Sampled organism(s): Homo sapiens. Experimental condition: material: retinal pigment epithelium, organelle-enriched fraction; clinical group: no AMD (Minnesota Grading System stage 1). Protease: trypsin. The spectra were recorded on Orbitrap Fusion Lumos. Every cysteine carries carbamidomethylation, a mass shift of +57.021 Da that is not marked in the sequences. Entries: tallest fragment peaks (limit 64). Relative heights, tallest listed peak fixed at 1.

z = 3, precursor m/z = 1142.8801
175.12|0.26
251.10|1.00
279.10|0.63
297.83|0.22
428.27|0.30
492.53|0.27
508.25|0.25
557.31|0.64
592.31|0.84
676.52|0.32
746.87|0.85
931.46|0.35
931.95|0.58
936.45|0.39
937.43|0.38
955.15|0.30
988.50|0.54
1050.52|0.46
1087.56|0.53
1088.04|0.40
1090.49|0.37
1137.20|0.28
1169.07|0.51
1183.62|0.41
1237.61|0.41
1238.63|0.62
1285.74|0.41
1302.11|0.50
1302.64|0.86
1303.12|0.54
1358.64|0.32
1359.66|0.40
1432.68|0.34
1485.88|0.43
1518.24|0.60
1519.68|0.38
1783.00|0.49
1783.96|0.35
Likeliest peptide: DYLGDFIEHYAQLGPSQPPDLAQAQDEPRR
Probability correct: 90%
Molecular formula: C151H224N42O50
Calculated mass: 3425.6276 Da
Share of listed intensity explained: 51%
Source protein: Transcriptional activator protein Pur-alpha (PURA, Q00577)
Residues: 112-141
Measured neutral mass: 3425.618 Da
Order not shown by the fragments: D1-Y2, G4-I7, A11-L13, G14-Q17, P18-D20, L21-D26, P28-R29
Fragment matches:
a2	251.10
y13++	746.87
y10++	592.31
y4	557.31
b2	279.10
y27++	1518.24
y17++ iso1	931.95
y20++	1087.56
y21++	1169.07
y23++	1302.11
y22++	1237.61
y10	1183.62
b9	1090.49
y17++	931.46
y3	428.27
parent-NH3+++	1137.20
y1	175.12